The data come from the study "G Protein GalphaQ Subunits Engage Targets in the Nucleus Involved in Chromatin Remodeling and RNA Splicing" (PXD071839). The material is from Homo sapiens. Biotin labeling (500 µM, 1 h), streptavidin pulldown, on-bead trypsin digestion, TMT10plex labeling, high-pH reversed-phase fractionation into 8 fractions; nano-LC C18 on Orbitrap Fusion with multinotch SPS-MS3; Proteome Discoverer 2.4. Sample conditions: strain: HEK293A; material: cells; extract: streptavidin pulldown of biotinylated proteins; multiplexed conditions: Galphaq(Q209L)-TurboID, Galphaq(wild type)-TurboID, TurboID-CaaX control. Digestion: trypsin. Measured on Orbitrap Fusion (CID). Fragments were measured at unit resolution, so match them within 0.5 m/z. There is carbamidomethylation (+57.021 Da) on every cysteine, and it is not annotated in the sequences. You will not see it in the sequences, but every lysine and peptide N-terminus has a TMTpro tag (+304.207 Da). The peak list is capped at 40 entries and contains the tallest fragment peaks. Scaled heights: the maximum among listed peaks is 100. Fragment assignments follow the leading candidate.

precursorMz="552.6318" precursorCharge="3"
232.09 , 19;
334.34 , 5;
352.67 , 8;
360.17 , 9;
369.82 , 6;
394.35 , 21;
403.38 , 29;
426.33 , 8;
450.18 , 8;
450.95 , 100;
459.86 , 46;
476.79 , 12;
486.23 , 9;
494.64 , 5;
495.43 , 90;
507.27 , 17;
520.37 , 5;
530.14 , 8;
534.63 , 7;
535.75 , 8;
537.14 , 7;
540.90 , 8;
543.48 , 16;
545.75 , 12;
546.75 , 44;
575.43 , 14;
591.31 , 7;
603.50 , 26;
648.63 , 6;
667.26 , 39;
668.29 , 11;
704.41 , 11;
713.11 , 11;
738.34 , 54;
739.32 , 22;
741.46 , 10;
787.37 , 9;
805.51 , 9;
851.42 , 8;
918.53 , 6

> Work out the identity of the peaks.
mz,ion
232.09,y2+
360.17,y3+
507.27,y4+
667.26,y5+
334.34,y5++
738.34,y6+
369.82,y6++
851.42,y7+
426.33,y7++
476.79,y8++
520.37,b2+
591.31,b3+
704.41,b4+
352.67,b4++
805.51,b5+
403.38,b5++
918.53,b6+
459.86,b6++
495.43,b7++
575.43,b8++
713.11,b10++
741.46,b11++
787.37,b5-H2O+
450.95,b6-H2O++
486.23,b7-H2O++
546.75,p-H2O+++
668.29,y5+ 13C
739.32,y6+ 13C

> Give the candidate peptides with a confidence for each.
NTALTLACFQGR
Confidence: high, 99%
Next best: none close